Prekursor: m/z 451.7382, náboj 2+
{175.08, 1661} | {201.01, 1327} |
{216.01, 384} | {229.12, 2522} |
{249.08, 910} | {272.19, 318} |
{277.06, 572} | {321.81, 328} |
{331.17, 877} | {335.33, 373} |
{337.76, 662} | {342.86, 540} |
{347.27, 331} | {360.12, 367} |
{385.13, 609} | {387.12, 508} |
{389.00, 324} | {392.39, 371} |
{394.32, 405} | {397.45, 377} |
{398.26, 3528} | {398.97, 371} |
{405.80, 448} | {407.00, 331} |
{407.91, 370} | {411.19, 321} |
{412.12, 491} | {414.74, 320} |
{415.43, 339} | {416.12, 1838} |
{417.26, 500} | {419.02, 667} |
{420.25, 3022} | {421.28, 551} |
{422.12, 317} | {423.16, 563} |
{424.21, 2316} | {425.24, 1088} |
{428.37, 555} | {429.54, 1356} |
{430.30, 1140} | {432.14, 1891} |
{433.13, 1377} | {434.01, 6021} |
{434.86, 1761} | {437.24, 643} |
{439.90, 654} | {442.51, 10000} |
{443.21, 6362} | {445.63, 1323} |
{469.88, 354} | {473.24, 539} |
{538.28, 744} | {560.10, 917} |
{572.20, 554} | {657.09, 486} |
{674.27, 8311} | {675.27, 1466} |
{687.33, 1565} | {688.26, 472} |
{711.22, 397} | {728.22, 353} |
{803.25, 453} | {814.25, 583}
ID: VENQTGVR (very high)
PTMs: none
Formula: C36H63N13O14
Precursor mass error: +0.1 ppm
Explained intensity: 37%
Taxon: Escherichia coli
Marked peaks: precursor-H2O++ 442.51 | y6+ 674.27 | b2+ 229.12 | y4+ 432.14 | y1+ 175.08 | y6+ M+1 675.27 | a2+ 201.01 | y3+ 331.17 | b5+ 572.20 | y7+ 803.25 | b7-NH3+ 711.22 | b7+ 728.22

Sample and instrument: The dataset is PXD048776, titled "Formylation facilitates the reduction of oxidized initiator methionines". Origin (species): Escherichia coli. Conditions of this sample: method: C18 nanoLC, Orbitrap Fusion Lumos, positive mode, DDA CID. Digestion enzyme: trypsin. Fragmentation method: CID. Expect fragment mass errors of up to 0.5 m/z.